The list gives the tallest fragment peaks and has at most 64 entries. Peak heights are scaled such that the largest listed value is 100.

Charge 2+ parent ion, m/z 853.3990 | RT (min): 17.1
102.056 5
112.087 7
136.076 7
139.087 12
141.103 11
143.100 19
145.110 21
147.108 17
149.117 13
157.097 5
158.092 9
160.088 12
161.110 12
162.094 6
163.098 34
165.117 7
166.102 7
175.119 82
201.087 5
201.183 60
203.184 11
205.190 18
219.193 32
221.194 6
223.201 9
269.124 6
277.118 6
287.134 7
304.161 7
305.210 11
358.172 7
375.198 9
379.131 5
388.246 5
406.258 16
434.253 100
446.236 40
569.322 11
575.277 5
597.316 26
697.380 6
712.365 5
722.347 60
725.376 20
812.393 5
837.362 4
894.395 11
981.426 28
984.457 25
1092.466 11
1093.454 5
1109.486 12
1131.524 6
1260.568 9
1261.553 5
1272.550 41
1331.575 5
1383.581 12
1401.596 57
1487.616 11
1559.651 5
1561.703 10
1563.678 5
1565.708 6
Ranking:
1) [iTRAQ8plex]-EYQSGDFEAAER (secure, 99%)
Mods: an iTRAQ 8-plex tag on the N-terminus
Molecular formula: C66[13C]7H108N19[15N]O27
Theoretical neutral mass: 1704.7898 Da
Mass error: -3.7 ppm
Intensity explained: 55%
Bonds covered: 10 of 11
Measured neutral mass: 1704.783 Da
Peak identities: 102.056 immonium E, 112.087 immonium R-NH3, 136.076 immonium Y, 158.092 y1-NH3, 175.119 y1, 201.087 internal EA, 277.118 internal FE, 287.134 y2-NH3, 304.161 y2, 358.172 y3-NH3, 375.198 y3, 406.258 a1, 434.253 b1, 446.236 y4, 569.322 a2, 575.277 y5, 597.316 b2, 697.380 a3, 722.347 y6, 725.376 b3, 894.395 y8, 981.426 y9, 984.457 b6, 1092.466 y10-NH3, 1109.486 y10, 1131.524 b7, 1260.568 b8, 1272.550 y11

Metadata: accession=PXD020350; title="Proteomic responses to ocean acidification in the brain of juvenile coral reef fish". The material is from Acanthochromis polyacanthus. Digestion enzyme: trypsin. MS used: Q Exactive HF.